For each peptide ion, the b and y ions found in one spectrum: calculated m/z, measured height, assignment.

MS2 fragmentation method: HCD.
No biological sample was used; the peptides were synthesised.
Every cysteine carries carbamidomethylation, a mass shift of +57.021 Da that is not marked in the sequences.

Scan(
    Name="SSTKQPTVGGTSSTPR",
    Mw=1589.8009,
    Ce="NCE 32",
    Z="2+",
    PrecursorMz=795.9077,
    ions={
    1059.543: (100, "y11"),
    532.273: (34, "b5"),
    1187.601: (18, "y12"),
    762.374: (17, "y8"),
    404.214: (7, "b4"),
    658.352: (5, "y13^2"),
    962.490: (5, "y10"),
    861.442: (4, "y9"),
    705.353: (3, "y7"),
    829.441: (3, "b8"),
    272.172: (2, "y2"),
    530.275: (2, "y11^2"),
    547.283: (2, "y5"),
    708.876: (2, "y14^2"),
    752.392: (1, "y15^2")
}
)

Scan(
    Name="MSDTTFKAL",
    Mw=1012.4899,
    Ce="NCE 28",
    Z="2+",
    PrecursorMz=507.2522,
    ions={
    882.457: (100, "y8"),
    795.425: (54, "y7"),
    219.080: (44, "b2"),
    331.234: (29, "y3"),
    680.398: (27, "y6"),
    579.350: (22, "y5"),
    478.302: (20, "y4"),
    132.102: (17, "y1"),
    203.139: (16, "y2"),
    334.107: (12, "b3"),
    435.154: (7, "b4"),
    683.271: (5, "b6"),
    811.365: (4, "b7"),
    441.705: (3, "b8^2"),
    340.703: (2, "y6^2"),
    536.202: (2, "b5")
}
)

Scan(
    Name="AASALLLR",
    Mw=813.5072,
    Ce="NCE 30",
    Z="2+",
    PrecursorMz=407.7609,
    ions={
    672.440: (100, "y6"),
    514.371: (53, "y4"),
    401.287: (38, "y3"),
    143.081: (33, "b2"),
    585.408: (28, "y5"),
    175.119: (20, "y1"),
    288.203: (14, "y2"),
    743.477: (10, "y7"),
    230.114: (7, "b3"),
    257.689: (4, "y4^2"),
    301.151: (2, "b4")
}
)

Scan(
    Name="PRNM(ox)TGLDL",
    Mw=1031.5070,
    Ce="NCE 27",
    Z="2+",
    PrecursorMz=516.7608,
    ions={
    451.213: (100, "b8^2"),
    786.393: (61, "b7"),
    247.129: (54, "y2"),
    901.420: (45, "b8"),
    673.309: (31, "b6"),
    132.102: (23, "y1"),
    337.158: (16, "b6^2"),
    616.287: (14, "b5"),
    515.240: (9, "b4"),
    393.700: (8, "b7^2"),
    254.161: (7, "b2"),
    368.204: (4, "b3"),
    360.213: (3, "y3"),
    935.461: (3, "y8"),
    308.647: (2, "b5^2"),
    417.234: (2, "y4")
}
)